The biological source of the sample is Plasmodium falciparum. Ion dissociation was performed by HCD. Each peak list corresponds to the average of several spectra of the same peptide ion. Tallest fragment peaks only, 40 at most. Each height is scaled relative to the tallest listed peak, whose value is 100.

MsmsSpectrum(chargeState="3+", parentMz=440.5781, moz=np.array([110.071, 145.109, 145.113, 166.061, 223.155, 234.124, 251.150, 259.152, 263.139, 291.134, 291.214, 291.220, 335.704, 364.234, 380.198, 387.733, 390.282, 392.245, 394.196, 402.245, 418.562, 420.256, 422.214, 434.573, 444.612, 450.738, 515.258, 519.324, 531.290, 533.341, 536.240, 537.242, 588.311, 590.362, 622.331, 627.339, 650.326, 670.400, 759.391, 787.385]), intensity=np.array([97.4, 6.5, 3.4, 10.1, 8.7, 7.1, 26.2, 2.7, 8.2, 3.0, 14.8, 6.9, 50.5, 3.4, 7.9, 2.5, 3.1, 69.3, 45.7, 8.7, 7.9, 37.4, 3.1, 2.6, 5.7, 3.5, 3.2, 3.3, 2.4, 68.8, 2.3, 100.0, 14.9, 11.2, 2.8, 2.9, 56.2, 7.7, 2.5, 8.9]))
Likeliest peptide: (+144.10)-NYDIHIEK(+144.10)
Assignment confidence: 99%
PTMs: an iTRAQ 4-plex tag on the N-terminus and an iTRAQ 4-plex tag on K8
Chemical formula: C54[13C]6H94N14[15N]2O17
Monoisotopic mass: 1318.7125 Da
Order not shown by the fragments: none
Matched peaks: imm H (110.07); cleaved tag (145.11); internal-IH-CO (223.16); internal-IH (251.15); b1 (259.15); y1 (291.21); y4²⁺ (335.70); internal-IHI (364.23); internal-HIE (380.20); y5²⁺ (392.25); b5²⁺ (394.20); y2-H2O (402.25); y2 (420.26); b2 (422.21); precursor-H2O³⁺ (434.57); b6²⁺ (450.74); b7²⁺ (515.26); y7²⁺ (531.29); y3 (533.34); b3 (537.24); a4 (622.33); b4 (650.33); y4 (670.40); a5 (759.39); b5 (787.39)